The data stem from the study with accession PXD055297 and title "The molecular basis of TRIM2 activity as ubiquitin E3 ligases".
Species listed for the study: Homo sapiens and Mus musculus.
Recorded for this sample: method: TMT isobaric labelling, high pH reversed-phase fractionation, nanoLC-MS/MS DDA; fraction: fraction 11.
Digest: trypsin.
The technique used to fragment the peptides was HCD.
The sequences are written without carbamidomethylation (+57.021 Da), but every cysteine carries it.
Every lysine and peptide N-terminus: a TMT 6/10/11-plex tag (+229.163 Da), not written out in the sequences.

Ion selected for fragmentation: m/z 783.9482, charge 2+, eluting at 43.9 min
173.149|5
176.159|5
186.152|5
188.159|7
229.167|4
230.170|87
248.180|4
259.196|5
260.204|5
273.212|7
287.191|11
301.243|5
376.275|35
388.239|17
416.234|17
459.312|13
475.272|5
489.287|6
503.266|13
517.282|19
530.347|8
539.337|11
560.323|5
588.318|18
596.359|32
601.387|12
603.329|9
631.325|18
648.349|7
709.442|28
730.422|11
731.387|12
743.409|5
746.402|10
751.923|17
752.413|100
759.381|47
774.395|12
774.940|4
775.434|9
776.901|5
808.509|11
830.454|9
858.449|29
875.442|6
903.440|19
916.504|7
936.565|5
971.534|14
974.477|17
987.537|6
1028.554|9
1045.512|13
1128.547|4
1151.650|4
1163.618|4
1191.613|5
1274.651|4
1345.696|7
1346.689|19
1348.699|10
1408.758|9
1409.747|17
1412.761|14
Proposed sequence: GESQQVLGYK
Probability correct: 99%
PTMs: only the fixed ones
Elemental formula: C64[13C]8H117N15[15N]2O21
Mass error: -0.0 ppm
Explained intensity: 50%
Bonds covered: 9 of 9
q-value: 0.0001
Protein's organism: Mus musculus
Peak assignments: [(376.275, "y1"), (539.337, "y2"), (596.359, "y3"), (709.442, "y4"), (808.509, "y5"), (936.565, "y6"), (1151.650, "y8"), (287.191, "b1"), (416.234, "b2"), (503.266, "b3"), (631.325, "b4"), (759.381, "b5"), (858.449, "b6"), (971.534, "b7"), (1028.554, "b8"), (1191.613, "b9"), (259.196, "a1"), (388.239, "a2"), (475.272, "a3"), (603.329, "a4"), (731.387, "a5"), (830.454, "a6"), (1163.618, "a9"), (774.940, "precursor-H2O++"), (775.434, "precursor-NH3++"), (230.170, "intact tag")]